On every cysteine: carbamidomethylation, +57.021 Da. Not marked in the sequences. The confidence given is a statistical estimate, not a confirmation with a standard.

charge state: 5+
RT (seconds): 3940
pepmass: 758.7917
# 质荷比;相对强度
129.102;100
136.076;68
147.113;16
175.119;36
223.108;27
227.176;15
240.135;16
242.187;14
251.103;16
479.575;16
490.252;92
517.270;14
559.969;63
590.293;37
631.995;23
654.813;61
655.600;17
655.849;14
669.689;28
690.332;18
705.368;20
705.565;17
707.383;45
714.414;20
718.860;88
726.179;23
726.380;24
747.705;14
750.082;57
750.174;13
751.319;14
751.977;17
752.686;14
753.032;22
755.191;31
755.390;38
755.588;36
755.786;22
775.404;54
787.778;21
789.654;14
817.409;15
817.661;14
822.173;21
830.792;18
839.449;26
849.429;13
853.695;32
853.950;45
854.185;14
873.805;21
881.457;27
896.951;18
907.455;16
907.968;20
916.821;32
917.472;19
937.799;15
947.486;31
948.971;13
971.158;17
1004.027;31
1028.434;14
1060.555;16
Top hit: YSQKEDKYEEEIKILTDKLKEAETRAEFAER
Estimated probability: 99%
Not ruled out: nothing close
Chemical formula: C166H265N43O58
Monoisotopic mass: 3788.9109 Da
Cleavages seen: 18 of 30
Organism: Homo sapiens
Precursor neutral mass: 3788.922 Da
Interpreted peaks: y1 = 175.12, y8++ = 490.25, y10++ = 590.29, y11++ = 654.81, y12++ = 718.86, y12+++ = 479.58, y13++ = 775.40, y13+++ = 517.27, y14++ = 839.45, y14+++ = 559.97, y16++ = 947.49, y16+++ = 632.00, y17++ = 1004.03, y17+++ = 669.69, y18+++ = 707.38, y19+++ = 750.08, y20+++ = 787.78, y21+++ = 830.79, y22+++ = 873.81, y23+++ = 916.82, y30^5 = 726.18, b2 = 251.10, b6 = 751.32, b18+++ = 747.71, a2 = 223.11, prec-H2O^5 = 755.19, prec-NH3^5 = 755.39, int. IL = 227.18, int. IK = 242.19, imm Y = 136.08, y30^5 iso1 = 726.38, prec-NH3^5 iso1 = 755.59, prec-NH3^5 iso2 = 755.79

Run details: Species: Homo sapiens. Experimental condition: clinical group: histologically normal; time: fetal; material: liver; extract: basic reversed-phase peptide fractionation; method: basic reversed-phase fractionation, LTQ Orbitrap Elite; fraction: 05. Peptides were produced with trypsin as the protease. How were the ions fragmented? By HCD.